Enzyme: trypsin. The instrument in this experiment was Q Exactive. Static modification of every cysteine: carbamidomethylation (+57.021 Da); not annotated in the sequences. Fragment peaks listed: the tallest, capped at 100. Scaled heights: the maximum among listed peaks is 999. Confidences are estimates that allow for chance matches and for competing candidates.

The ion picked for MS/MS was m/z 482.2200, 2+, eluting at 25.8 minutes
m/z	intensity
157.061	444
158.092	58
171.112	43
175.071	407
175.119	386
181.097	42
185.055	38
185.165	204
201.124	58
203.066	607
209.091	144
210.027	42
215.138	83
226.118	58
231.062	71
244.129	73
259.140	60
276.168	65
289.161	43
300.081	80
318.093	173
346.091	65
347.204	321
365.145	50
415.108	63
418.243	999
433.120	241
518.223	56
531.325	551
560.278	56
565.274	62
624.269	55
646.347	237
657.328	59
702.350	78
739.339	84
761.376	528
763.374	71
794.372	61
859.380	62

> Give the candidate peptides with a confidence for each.
SDDDIAATR [good]

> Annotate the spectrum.
y4 418.243
b2 203.066
y5 531.325
y7 761.376
a2 175.071
y1 175.119
y3 347.204
b4 433.120
y6 646.347
b3 318.093
b3-H2O 300.081
internal AAT 244.129
internal DD 231.062
internal DDD 346.091
y2 276.168
b4-H2O 415.108
y8-NH3 859.380
y2-NH3 259.140
y1-NH3 158.092
internal AAT-H2O 226.118
b2-H2O 185.055